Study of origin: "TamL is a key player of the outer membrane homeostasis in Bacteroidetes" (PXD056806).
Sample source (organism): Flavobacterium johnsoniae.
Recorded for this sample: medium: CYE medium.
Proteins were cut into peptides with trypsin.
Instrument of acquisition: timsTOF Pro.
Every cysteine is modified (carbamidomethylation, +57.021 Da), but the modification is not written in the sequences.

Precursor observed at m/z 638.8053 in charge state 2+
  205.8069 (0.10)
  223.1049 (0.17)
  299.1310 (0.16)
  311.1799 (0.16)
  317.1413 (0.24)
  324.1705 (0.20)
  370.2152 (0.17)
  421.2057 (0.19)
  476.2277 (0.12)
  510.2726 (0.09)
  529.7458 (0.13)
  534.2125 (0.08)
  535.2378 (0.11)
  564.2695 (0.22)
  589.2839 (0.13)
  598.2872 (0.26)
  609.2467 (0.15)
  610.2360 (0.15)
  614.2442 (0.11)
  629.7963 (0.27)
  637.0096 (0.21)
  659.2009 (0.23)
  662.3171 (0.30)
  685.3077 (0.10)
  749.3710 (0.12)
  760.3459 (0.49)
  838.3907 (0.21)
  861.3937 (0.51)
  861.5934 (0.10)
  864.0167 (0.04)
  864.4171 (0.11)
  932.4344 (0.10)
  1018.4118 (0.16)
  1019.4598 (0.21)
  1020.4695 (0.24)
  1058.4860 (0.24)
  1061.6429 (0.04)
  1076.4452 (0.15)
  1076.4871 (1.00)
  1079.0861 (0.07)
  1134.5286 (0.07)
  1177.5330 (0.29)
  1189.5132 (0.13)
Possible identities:
#1 VTGSATYSAEYK (0.99)
Mods: none | Elemental formula: C56H85N13O21 | Monoisotopic mass: 1275.5983 Da | Precursor error: -1.8 ppm | Share of listed intensity explained: 50% | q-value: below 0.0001 | Organism: Flavobacterium johnsoniae | Residues the ladder does not order: Y7-A9, E10-K12
Peak identities: 760.3459 [y6]; 861.3937 [y7]; 932.4344 [y8]; 1019.4598 [y9]; 1076.4871 [y10]; 1177.5330 [y11]; 838.3907 [b9]; 421.2057 [y3-H2O]; 1058.4860 [y10-H2O]; 529.7458 [y10-H2O^2+]; 662.3171 [b7-H2O]; 629.7963 [parent-H2O^2+]; 1020.4695 [y9 iso1]